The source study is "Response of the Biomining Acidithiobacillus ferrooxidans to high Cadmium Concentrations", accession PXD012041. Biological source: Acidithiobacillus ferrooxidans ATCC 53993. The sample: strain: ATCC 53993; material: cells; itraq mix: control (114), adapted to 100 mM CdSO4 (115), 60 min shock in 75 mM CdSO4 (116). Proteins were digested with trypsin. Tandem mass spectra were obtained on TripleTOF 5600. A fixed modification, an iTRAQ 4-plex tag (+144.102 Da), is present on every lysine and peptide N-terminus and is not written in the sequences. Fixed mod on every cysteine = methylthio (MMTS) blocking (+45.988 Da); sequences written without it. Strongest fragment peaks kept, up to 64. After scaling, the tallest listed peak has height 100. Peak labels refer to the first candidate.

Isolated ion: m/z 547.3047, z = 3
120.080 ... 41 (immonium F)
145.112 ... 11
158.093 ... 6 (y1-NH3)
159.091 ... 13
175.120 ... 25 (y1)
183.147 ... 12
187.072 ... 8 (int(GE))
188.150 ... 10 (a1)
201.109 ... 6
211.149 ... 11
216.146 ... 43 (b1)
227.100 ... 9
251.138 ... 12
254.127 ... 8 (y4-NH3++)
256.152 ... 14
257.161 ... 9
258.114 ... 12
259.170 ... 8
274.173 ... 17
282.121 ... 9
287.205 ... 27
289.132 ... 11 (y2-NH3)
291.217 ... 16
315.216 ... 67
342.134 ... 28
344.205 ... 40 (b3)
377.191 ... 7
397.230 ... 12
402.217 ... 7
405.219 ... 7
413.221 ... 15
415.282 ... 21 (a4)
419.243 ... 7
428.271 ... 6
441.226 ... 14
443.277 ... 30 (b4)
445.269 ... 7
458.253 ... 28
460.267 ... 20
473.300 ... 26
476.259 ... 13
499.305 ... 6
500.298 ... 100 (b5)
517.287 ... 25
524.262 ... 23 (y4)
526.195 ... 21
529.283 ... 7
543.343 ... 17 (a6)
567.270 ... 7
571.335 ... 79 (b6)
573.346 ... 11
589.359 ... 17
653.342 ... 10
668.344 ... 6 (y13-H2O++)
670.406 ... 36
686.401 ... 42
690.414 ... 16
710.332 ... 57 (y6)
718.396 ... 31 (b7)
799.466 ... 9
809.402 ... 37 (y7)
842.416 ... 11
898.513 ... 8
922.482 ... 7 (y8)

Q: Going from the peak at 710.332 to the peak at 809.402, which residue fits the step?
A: The residue matching the gap of 99.070 is valine (V), residue mass 99.068.

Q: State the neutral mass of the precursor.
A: Using (m/z − 1.00728) × 3, the mass is 1638.892 Da.

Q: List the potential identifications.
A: AAGVGAFLVGEAFMR
How sure: 0.99
Other possibilities: none

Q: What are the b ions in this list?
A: b1, b3, b4, b5, b6 and b7.

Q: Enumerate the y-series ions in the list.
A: y1, y4, y6, y7 and y8.